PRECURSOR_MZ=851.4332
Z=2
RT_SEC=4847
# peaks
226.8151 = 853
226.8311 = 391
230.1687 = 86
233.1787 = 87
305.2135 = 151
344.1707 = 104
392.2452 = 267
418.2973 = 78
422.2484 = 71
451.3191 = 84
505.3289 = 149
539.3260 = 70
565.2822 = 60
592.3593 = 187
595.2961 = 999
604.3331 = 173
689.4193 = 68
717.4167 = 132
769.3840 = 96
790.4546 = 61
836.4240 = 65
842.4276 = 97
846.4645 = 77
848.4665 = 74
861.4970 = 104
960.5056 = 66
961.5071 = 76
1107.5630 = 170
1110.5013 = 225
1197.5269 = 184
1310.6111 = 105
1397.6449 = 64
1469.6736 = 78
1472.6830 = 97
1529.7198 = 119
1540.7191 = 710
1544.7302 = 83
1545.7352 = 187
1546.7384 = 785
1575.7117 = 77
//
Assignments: 595.2961 is y4, 1110.5013 is y9, 1197.5269 is y10, 1310.6111 is y11, 392.2452 is b1, 505.3289 is b2, 592.3593 is b3, 689.4193 is b4, 790.4546 is b5, 861.4970 is b6, 1107.5630 is b8, 344.1707 is y2-NH3, 842.4276 is precursor-H2O²⁺, 305.2135 is cleaved tag
Putative peptide: [+304.2071]-SISPTAMDSFWR (prob. 99%)
PTMs: a TMTpro tag on the N-terminus | Theoretical neutral mass: 1700.8517 Da | Share of listed intensity explained: 38% | Protein match: Uncharacterized protein (Bd1012, Q6MP53) | Position in protein: 880-891 | Residues the ladder does not order: M7-D8, S9-R12

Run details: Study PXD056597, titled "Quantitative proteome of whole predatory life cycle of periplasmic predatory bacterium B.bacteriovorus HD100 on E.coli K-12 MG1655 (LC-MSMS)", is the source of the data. Organism(s): Bdellovibrio bacteriovorus HD100. Sample details: strain: HD100 and K-12 MG1655; material: cell pellet; genotype: wild type; medium: Ca/HEPES buffer. The enzyme used for digestion was trypsin. Analysis was carried out on Orbitrap Fusion Lumos.